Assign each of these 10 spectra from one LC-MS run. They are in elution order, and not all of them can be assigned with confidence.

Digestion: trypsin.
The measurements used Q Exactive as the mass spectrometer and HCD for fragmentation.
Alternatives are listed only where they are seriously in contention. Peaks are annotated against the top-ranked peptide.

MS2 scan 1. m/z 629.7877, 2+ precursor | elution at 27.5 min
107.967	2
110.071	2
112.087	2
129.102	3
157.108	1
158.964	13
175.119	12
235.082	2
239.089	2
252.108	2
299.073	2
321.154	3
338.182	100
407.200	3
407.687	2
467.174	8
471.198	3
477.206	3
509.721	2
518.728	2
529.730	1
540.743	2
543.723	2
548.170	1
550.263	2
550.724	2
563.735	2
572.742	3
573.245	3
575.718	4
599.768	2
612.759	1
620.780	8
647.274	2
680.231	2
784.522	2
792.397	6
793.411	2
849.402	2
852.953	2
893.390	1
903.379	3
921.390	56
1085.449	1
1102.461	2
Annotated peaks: {"338.182": "y2", "921.390": "b8", "175.119": "y1", "620.780": "p-18(2+)", "467.174": "b4", "792.397": "y6", "573.245": "y9(2+)", "903.379": "b8-18", "321.154": "y2-17", "112.087": "imm(R-17)", "647.274": "y5-17", "550.263": "y4", "529.730": "y8(2+)", "157.108": "y1-18"}
Putative peptide: ISEDKNPDYR with a sodium ion in place of a proton (+21.982 Da) (unlocalised)
Chance of being right: 0.90

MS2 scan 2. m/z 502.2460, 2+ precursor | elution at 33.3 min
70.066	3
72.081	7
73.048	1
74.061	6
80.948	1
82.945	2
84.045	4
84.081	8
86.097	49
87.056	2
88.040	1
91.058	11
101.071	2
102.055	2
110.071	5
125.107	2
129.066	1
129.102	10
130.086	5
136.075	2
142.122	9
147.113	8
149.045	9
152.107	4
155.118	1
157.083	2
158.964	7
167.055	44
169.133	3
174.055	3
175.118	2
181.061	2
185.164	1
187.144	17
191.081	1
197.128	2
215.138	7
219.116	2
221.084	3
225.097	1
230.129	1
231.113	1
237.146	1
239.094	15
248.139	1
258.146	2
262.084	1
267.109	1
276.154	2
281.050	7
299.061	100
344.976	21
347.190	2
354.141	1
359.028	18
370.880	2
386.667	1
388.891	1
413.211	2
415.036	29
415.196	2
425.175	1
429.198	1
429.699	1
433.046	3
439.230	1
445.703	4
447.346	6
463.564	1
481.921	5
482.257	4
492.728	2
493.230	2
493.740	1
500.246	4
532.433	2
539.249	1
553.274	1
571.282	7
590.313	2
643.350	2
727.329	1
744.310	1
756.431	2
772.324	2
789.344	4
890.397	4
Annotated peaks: {"86.097": "imm(L/I)", "187.144": "a2", "129.102": "y1-18", "147.113": "y1", "84.081": "imm(K-17)", "215.138": "b2", "571.282": "y5", "74.061": "imm(T)", "130.086": "y1-17", "110.071": "imm(H)", "890.397": "y7", "789.344": "y6", "445.703": "y7(2+)", "500.246": "y4", "84.045": "imm(E-18)", "102.055": "imm(E)", "197.128": "b2-18", "772.324": "y6-17", "413.211": "y3", "258.146": "y2-18", "276.154": "y2", "415.196": "b3-18", "386.667": "y6-17(2+)", "553.274": "y5-18", "425.175": "internal ASHE", "354.141": "internal SHE"}
Putative peptide: LTW[Dioxidation]ASHEK
Chance of being right: 0.75
Next best: other (prob. 0.25)

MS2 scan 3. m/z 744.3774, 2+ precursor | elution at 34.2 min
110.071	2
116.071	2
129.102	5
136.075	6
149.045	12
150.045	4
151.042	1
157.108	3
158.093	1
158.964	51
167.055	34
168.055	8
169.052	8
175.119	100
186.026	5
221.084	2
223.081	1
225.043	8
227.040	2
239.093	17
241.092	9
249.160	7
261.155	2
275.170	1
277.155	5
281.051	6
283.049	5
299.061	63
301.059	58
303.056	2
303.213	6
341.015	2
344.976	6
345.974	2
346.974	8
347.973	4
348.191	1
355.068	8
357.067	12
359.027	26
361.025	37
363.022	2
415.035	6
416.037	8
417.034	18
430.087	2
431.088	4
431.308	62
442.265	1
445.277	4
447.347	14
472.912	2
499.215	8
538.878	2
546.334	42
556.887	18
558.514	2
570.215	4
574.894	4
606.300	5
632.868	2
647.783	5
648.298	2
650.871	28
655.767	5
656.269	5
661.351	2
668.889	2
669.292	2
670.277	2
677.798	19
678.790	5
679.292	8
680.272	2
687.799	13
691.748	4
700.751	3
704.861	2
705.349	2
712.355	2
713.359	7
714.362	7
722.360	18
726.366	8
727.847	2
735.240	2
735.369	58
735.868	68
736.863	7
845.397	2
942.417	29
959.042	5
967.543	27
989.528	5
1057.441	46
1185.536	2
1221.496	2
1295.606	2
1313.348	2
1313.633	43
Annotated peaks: {"175.119": "y1", "735.868": "p-17(2+)", "431.308": "y3", "735.369": "p-18(2+)", "1057.441": "b10", "1313.633": "b12", "546.334": "y4", "942.417": "b9", "499.215": "b4", "249.160": "a2", "136.075": "imm(Y)", "303.213": "y2", "989.528": "y9", "277.155": "b2", "606.300": "y11(2+)", "157.108": "y1-18", "1185.536": "b11", "348.191": "b3", "158.093": "y1-17"}
Putative peptide: YLAEVATGDDKKR, carrying a sodium ion in place of a proton (+21.982 Da) at an undetermined site
Chance of being right: 0.90

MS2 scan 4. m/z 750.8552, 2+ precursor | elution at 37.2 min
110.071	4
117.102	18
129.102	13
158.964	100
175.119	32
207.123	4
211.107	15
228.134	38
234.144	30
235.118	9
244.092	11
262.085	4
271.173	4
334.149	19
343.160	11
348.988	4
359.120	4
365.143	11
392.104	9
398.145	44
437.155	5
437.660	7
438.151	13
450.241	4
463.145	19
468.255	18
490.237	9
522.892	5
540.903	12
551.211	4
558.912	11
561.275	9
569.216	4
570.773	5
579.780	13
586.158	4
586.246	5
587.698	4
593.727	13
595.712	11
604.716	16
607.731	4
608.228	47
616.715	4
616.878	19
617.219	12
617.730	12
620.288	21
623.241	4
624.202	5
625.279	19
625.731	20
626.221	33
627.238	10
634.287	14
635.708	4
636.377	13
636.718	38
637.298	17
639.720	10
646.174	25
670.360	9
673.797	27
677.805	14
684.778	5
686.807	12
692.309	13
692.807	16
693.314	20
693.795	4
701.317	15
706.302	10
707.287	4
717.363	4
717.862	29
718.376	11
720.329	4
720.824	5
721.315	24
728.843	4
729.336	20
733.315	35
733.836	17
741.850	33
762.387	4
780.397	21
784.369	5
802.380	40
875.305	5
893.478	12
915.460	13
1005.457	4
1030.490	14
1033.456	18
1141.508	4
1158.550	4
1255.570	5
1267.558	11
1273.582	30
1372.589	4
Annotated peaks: {"608.228": "b5", "228.134": "b2", "741.850": "p-18(2+)", "234.144": "y2", "1273.582": "y11", "721.315": "b6", "780.397": "y7", "693.314": "a6", "625.279": "b11-18(2+)", "468.255": "y4", "1033.456": "b9", "637.298": "y11(2+)", "692.807": "y12-17(2+)", "211.107": "b2-17", "701.317": "y12(2+)", "1030.490": "y9", "634.287": "b11(2+)", "677.805": "b12(2+)", "129.102": "y1-18", "579.780": "y10(2+)", "692.309": "y12-18(2+)", "893.478": "y8", "343.160": "b3", "1267.558": "b11", "1255.570": "y11-18", "570.773": "y10-18(2+)", "1158.550": "y10", "450.241": "y4-18", "1141.508": "y10-17", "1005.457": "a9", "762.387": "y7-18", "110.071": "imm(H)"}
Putative peptide: VQDQDLPNTPHSK plus a sodium ion in place of a proton (+21.982 Da), site not determined
Chance of being right: 0.90

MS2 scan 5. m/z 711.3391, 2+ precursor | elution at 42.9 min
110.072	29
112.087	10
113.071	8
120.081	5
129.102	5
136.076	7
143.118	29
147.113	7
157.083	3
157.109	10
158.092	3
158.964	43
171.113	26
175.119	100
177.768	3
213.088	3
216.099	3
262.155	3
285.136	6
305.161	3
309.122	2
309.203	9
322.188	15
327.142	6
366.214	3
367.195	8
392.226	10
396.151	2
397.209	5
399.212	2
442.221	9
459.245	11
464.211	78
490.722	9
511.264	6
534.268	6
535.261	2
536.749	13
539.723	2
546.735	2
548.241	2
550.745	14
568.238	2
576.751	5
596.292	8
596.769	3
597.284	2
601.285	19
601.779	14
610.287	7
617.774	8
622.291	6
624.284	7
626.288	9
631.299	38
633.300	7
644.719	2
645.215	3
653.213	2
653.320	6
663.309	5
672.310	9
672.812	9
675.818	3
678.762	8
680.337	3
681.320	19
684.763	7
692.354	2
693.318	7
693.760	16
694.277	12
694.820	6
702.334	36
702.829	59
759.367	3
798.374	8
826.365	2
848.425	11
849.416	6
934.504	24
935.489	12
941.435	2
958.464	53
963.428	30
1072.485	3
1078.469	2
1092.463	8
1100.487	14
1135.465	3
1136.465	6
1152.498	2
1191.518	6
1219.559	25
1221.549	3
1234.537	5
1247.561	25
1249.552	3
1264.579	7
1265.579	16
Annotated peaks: {"175.119": "y1", "464.211": "b5", "702.829": "p-17(2+)", "958.464": "y7", "702.334": "p-18(2+)", "963.428": "b9", "110.072": "imm(H)", "143.118": "a2", "171.113": "b2", "1219.559": "a11", "1247.561": "b11", "322.188": "y2", "1100.487": "b10", "550.745": "b10(2+)", "459.245": "y3", "112.087": "imm(R-17)", "157.109": "y1-18", "626.288": "y10(2+)", "442.221": "y3-17", "798.374": "a8", "617.774": "y10-17(2+)", "624.284": "b11(2+)", "136.076": "imm(Y)", "285.136": "internal HF", "663.309": "b7", "576.751": "y9(2+)", "120.081": "imm(F)", "1234.537": "y10-17", "305.161": "y2-17", "1135.465": "y9-17", "675.818": "y11(2+)", "759.367": "y5", "158.092": "y1-17", "941.435": "y7-17", "548.241": "y8(2+)", "1152.498": "y9", "539.723": "y8-17(2+)", "826.365": "b8", "568.238": "y9-17(2+)"}
Putative peptide: AVVGDAQYHHFR plus a sodium ion in place of a proton (+21.982 Da), site not determined
Chance of being right: 0.90

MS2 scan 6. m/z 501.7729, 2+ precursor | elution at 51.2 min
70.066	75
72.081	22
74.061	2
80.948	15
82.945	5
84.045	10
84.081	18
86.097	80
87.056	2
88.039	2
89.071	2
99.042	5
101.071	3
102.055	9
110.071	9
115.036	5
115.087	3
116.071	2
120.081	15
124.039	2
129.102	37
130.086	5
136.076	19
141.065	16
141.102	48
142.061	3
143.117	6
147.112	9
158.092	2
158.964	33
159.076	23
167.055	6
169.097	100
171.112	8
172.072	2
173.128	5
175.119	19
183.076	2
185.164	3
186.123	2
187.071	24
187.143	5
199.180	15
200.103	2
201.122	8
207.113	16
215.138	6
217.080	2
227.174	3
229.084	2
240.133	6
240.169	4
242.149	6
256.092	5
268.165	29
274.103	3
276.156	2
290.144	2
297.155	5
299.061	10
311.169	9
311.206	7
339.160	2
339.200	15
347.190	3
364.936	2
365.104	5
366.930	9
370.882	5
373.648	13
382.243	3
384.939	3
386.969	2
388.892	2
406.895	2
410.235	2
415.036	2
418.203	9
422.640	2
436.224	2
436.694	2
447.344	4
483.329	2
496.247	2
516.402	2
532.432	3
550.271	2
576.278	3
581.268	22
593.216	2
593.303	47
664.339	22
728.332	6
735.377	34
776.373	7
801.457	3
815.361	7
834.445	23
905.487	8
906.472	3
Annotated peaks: {"169.097": "b2", "70.066": "imm(P)", "141.102": "a2", "593.303": "y5", "735.377": "y7", "268.165": "b3", "834.445": "y8", "72.081": "imm(V)", "664.339": "y6", "136.076": "imm(Y)", "175.119": "y1", "339.200": "b4", "311.169": "internal AAPA", "905.487": "y9", "171.112": "internal AV", "311.206": "a4", "240.133": "internal AAP", "143.117": "internal AV-28", "242.149": "internal AVA", "297.155": "y5(2+)", "240.169": "a3", "576.278": "y5-17", "382.243": "a5", "410.235": "b5", "496.247": "y4", "158.092": "y1-17"}
Putative peptide: PAVAAPAYSR
Chance of being right: 0.99
Elemental formula: C45H71N13O13
Monoisotopic mass: 1001.5294 Da
Intensity explained: 48%

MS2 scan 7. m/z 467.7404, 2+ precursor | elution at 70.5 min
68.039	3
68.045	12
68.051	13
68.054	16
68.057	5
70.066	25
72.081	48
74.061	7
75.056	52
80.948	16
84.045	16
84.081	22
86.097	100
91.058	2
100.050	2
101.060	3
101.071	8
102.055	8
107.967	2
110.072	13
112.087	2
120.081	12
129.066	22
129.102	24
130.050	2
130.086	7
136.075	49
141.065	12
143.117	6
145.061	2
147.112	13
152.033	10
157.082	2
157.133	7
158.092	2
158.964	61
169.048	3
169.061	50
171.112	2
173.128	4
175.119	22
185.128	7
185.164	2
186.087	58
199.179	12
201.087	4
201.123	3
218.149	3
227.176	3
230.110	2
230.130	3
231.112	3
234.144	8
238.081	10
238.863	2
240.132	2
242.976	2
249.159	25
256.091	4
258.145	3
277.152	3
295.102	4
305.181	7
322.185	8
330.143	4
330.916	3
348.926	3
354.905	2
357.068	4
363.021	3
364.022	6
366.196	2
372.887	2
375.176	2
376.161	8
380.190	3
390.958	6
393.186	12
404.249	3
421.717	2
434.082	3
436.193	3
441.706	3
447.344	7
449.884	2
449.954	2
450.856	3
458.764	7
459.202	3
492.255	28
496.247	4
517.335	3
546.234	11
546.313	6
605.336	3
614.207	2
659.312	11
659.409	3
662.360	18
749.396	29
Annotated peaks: {"86.097": "imm(L/I)", "186.087": "b2", "169.061": "b2-17", "72.081": "imm(V)", "749.396": "y6", "492.255": "y3", "175.119": "y1", "662.360": "y5", "84.045": "imm(Q-17)", "393.186": "y2", "376.161": "y2-17", "101.071": "imm(Q)", "256.091": "b3-17", "330.143": "b4", "258.145": "internal SGL", "605.336": "y4", "112.087": "imm(R-17)", "158.092": "a2", "375.176": "y2-18", "240.132": "internal SGL-18", "366.196": "y6-18(2+)"}
Putative peptide: GQSGLVW[Dioxidation]R
Chance of being right: 0.90
Elemental formula: C40H63N13O13
Monoisotopic mass: 933.4668 Da
Intensity explained: 39%

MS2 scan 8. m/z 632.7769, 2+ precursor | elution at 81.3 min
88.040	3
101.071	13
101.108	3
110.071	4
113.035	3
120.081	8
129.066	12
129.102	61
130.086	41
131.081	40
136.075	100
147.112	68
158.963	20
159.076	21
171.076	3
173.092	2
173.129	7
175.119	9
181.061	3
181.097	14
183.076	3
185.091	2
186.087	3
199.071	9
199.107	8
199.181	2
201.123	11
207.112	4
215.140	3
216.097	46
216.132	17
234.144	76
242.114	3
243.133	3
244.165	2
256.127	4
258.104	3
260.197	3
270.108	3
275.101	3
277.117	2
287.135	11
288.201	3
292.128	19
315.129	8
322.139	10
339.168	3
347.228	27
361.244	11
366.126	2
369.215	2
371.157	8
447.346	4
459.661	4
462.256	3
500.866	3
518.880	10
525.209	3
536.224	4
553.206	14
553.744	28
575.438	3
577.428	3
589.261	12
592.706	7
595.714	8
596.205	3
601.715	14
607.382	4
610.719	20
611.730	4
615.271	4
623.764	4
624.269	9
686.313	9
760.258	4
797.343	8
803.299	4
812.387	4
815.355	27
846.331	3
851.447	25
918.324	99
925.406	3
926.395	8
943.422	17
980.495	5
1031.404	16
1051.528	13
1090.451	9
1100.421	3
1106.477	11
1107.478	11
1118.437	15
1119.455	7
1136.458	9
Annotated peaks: none
Putative peptide: no peptide assigned

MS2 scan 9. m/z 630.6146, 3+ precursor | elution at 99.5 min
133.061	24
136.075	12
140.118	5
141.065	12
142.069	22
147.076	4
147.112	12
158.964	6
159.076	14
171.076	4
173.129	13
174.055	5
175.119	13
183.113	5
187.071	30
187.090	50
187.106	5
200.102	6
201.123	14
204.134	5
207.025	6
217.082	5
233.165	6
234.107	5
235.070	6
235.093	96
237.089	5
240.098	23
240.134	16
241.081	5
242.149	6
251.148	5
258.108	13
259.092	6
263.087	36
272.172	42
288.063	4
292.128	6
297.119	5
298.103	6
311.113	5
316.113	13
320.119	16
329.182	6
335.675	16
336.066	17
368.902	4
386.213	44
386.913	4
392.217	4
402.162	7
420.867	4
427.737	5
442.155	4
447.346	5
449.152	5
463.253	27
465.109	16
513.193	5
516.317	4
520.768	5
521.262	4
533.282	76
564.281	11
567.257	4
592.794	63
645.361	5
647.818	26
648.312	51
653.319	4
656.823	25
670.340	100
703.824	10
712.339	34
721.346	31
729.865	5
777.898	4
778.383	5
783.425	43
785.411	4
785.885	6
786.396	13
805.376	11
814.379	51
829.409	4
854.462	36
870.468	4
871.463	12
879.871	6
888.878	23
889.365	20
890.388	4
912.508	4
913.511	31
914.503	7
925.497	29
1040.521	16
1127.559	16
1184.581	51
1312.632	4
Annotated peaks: {"670.340": "y5", "235.093": "a2", "533.282": "y4", "592.794": "y11(2+)", "814.379": "y15(2+)", "648.312": "y12-17(2+)", "1184.581": "y11", "386.213": "y3", "783.425": "y6", "272.172": "y2", "263.087": "b2", "854.462": "y7", "712.339": "y13-18(2+)", "721.346": "y13(2+)", "187.071": "internal GE", "925.497": "y8", "463.253": "y8(2+)", "647.818": "y12-18(2+)", "656.823": "y12(2+)", "888.878": "y16(2+)", "240.098": "internal EQ-18", "336.066": "internal C[+45.9877]GE", "335.675": "y5(2+)", "1040.521": "y9", "1127.559": "y10", "465.109": "internal C[+45.9877]GEE", "159.076": "internal GE-28", "258.108": "internal EQ", "175.119": "y1", "316.113": "internal GEE", "564.281": "y10(2+)", "805.376": "y15-18(2+)", "402.162": "internal EQGS", "259.092": "internal EE", "879.871": "y16-18(2+)", "298.103": "internal GEE-18", "207.025": "internal C[+45.9877]G", "241.081": "internal EE-18", "520.768": "y9(2+)", "449.152": "b4", "251.148": "internal LH", "427.737": "y7(2+)", "392.217": "y6(2+)", "1312.632": "y12", "653.319": "y5-17"}
Putative peptide: LC[+45.9877]GEEQGSDAALHFNPR
Chance of being right: 0.90

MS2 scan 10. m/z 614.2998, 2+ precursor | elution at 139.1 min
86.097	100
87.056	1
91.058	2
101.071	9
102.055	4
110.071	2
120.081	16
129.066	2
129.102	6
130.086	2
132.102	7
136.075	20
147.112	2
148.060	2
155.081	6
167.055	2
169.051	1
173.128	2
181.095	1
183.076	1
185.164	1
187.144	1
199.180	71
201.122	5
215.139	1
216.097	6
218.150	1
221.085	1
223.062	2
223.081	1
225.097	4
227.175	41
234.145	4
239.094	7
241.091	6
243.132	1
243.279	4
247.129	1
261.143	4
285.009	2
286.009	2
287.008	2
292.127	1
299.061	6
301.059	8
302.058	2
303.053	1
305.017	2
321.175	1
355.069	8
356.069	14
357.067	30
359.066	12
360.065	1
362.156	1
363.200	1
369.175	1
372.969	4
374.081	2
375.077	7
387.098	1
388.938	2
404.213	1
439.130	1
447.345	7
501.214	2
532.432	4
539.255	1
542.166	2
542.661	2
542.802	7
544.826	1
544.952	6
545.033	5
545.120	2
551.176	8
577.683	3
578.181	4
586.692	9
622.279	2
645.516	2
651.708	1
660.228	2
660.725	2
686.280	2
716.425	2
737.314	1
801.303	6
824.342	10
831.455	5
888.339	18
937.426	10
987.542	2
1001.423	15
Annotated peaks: {"86.097": "imm(L/I)", "199.180": "a2", "227.175": "b2", "888.339": "y7", "1001.423": "y8", "937.426": "y8-64", "824.342": "y7-64", "801.303": "y6", "129.102": "y1-18", "201.122": "internal LS", "234.145": "y2", "686.280": "y5", "173.128": "internal LS-28", "147.112": "y1", "130.086": "y1-17", "622.279": "y5-64", "501.214": "y8(2+)", "321.175": "y3"}
Putative peptide: LLLSDM[Oxidation]W[Dioxidation]SSK
Chance of being right: 0.90
Elemental formula: C53H86N12O19S
Monoisotopic mass: 1226.5853 Da
Intensity explained: 49%